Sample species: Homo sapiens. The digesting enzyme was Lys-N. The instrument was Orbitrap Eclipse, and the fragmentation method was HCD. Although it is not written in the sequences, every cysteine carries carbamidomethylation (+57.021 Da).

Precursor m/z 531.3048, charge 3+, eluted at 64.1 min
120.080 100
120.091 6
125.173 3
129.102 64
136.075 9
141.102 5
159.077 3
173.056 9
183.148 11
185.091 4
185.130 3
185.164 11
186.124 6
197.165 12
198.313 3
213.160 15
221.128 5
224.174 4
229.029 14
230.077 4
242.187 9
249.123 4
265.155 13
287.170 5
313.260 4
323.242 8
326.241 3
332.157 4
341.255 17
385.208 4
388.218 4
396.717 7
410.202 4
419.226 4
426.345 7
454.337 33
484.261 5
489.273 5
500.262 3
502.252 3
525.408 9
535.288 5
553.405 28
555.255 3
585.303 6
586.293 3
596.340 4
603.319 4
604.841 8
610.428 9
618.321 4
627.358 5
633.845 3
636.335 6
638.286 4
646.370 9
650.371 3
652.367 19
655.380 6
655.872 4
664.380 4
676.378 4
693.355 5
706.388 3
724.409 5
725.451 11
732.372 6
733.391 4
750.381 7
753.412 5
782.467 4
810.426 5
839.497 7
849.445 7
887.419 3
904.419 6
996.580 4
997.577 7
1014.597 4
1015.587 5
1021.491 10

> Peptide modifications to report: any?
The answer is no.

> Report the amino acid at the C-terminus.
Valine [V].

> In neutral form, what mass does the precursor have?
1590.893 Da [(m/z − 1.00728) × 3].

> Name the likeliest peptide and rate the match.
KLVLVGDGGTGKTTFV - confident

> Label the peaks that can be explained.
y2 265.16
y6 652.37
y7 753.41
y8 810.43
b2 242.19
b3 341.26
b4 454.34
b5 553.41
b6 610.43
b7 725.45
b8 782.47
b9 839.50
b11 997.58
b14²⁺ 664.38
y8-H2O²⁺ 396.72
y9-H2O 849.45
y11-H2O 1021.49
b2-H2O 224.17
b3-H2O 323.24
b13-H2O²⁺ 604.84
b14-H2O²⁺ 655.38
b14-NH3²⁺ 655.87
a3 313.26
a4 426.35
a5 525.41
GT internal 159.08
GD internal 173.06
LV-CO internal 185.16
GK internal 186.12
LV internal 213.16
TF-CO internal 221.13
GDG internal 230.08
TF internal 249.12
TGK internal 287.17
LVL internal 326.24
LVGD internal 385.21
TGKT internal 388.22
immonium F 120.08

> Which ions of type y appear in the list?
y2, y6, y7 and y8.

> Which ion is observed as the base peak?
m/z 120.080, ion immonium F, the immonium ion of phenylalanine.